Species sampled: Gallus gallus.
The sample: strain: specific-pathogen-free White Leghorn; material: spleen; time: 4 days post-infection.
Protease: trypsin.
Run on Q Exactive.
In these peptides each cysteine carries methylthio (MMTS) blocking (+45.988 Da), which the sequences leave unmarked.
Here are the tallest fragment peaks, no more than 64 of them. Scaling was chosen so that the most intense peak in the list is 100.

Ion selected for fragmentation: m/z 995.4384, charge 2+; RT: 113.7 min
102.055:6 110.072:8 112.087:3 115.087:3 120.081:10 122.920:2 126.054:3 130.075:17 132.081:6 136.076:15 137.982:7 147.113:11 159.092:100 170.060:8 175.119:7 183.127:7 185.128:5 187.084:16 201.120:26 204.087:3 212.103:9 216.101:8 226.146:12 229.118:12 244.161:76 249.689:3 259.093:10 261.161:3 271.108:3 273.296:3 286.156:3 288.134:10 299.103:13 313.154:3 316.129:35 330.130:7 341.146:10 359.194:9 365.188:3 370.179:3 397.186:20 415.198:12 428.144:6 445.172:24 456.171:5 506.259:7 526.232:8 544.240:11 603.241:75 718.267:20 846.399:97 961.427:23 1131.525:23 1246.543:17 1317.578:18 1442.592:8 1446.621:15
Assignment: EVWEEADGLDPNEFDPK (0.99)
PTMs: none
Precursor error: -0.9 ppm
Bond coverage: 12 of 16
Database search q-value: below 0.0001
Observed mass: 1988.862 Da
Order not shown by the fragments: E1-V2, G8-L9, P11-E13
Peak annotations:
102.055 6 a1
110.072 8 ?
112.087 3 ?
115.087 3 ?
120.081 10 immonium F
122.920 2 ?
126.054 3 ?
130.075 17 ?
132.081 6 ?
136.076 15 ?
137.982 7 ?
147.113 11 y1
159.092 100 immonium W
170.060 8 ?
175.119 7 ?
183.127 7 ?
185.128 5 ?
187.084 16 ?
201.120 26 a2
204.087 3 ?
212.103 9 internal-PN
216.101 8 ?
226.146 12 ?
229.118 12 b2
244.161 76 y2
249.689 3 ?
259.093 10 internal-EE
261.161 3 ?
271.108 3 ?
273.296 3 ?
286.156 3 internal-VW
288.134 10 internal-WE-CO
299.103 13 ?
313.154 3 ?
316.129 35 internal-WE
330.130 7 internal-EEA
341.146 10 internal-PNE
359.194 9 y3
365.188 3 ?
370.179 3 ?
397.186 20 b3-H2O
415.198 12 b3
428.144 6 ?
445.172 24 internal-WEE
456.171 5 internal-DPNE
506.259 7 y4
526.232 8 b4-H2O
544.240 11 b4
603.241 75 internal-PNEFD
718.267 20 ?
846.399 97 y7
961.427 23 y8
1131.525 23 y10
1246.543 17 y11
1317.578 18 y12
1442.592 8 ?
1446.621 15 y13